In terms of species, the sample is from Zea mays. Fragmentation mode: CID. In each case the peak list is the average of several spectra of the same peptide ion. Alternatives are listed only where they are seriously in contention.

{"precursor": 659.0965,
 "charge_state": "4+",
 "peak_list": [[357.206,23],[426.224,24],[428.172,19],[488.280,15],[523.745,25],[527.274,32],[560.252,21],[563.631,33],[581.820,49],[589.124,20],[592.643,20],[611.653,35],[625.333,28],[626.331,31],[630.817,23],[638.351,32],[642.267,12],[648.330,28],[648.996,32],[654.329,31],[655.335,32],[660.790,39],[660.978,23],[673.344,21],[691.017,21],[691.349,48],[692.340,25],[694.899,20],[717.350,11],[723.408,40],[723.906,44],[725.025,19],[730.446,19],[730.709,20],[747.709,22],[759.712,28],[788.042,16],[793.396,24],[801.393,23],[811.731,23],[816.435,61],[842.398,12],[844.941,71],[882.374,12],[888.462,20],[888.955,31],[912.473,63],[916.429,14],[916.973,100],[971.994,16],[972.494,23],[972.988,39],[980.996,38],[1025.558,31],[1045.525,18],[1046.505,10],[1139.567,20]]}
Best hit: IAATSTQQGSGGEGILHISSLHEIAR
Match probability: 0.99
Chemical formula: C111H185N35O39
Explained intensity: 67%
Bond coverage: 17 of 25
Residues the ladder does not order: T6-Q7, G12-E13, S19-L21, E23-R26
Identified fragments: 357.21 b4, 426.22 b5-H2O, 488.28 y4, 527.27 b6-H2O, 563.63 y16^3, 581.82 y10^2, 592.64 y17^3, 611.65 y18^3, 625.33 y5, 630.82 y25^4, 638.35 y11^2, 654.33 y19^3, 655.34 b7-H2O, 673.34 b7, 694.90 y12^2, 723.41 y13^2, 723.91 y13^2 13C, 730.71 y21^3, 759.71 y22^3, 793.40 y23^3, 801.39 b8, 816.44 y15^2, 844.94 y16^2, 888.46 y17^2, 888.96 y17^2 13C, 912.47 y8, 916.97 y18^2, 971.99 y19-H2O^2, 972.49 y19-NH3^2, 972.99 y19-NH3^2 13C, 981.00 y19^2, 1025.56 y9